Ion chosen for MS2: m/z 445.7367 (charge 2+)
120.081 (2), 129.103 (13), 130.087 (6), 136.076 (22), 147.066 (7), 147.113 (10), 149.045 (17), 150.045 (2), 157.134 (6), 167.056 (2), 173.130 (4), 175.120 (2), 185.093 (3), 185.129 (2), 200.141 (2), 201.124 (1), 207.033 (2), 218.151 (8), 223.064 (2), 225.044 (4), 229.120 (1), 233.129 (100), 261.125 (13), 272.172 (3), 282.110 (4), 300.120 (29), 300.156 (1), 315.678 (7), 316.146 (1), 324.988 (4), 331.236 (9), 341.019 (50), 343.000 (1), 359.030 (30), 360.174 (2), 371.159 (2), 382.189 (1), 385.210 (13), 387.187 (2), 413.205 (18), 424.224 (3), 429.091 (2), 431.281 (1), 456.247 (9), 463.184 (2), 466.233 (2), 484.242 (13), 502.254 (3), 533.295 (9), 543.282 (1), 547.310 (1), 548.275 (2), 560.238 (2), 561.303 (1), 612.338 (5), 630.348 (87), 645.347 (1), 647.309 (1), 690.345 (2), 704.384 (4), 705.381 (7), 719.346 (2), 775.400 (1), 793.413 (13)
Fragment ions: 147.113 is y1, 218.151 is y2, 331.236 is y3, 533.295 is y5, 630.348 is y6, 315.678 is y6++, 793.413 is y7, 261.125 is b2, 560.238 is b5, 129.103 is y1-H2O, 130.087 is y1-NH3, 200.141 is y2-H2O, 201.124 is y2-NH3, 612.338 is y6-H2O, 775.400 is y7-H2O, 233.129 is a2, 157.134 is int LA-CO, 185.093 is int PS, 185.129 is int LA, 229.120 is int DL, 282.110 is int PSD-H2O, 300.120 is int PSD, 300.156 is int DLA, 387.187 is int SDLA, 413.205 is int PSDL, 463.184 is int YPSD, 484.242 is int PSDLA, 136.076 is immonium Y
Suggested sequence: PYPSDLAK [99%]
Modifications: none
Elemental formula: C41H63N9O13
Calculated mass: 889.4545 Da
Precursor error: +4.8 ppm
Explained intensity: 67%
Neutral mass: 889.459 Da
Specificity: one end was not made by the enzyme
Residues the ladder does not order: S4-D5

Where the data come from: The sample is from Saccharomyces cerevisiae. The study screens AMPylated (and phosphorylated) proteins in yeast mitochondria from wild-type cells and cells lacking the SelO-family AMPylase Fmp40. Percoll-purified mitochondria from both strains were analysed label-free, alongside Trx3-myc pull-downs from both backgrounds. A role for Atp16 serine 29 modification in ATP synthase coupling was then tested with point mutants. Sample details: material: mitochondria; genotype: fmp40 deletion; method: Orbitrap Exploris 480, DDA positive mode. Digestion protease: trypsin. Fragmentation used: HCD.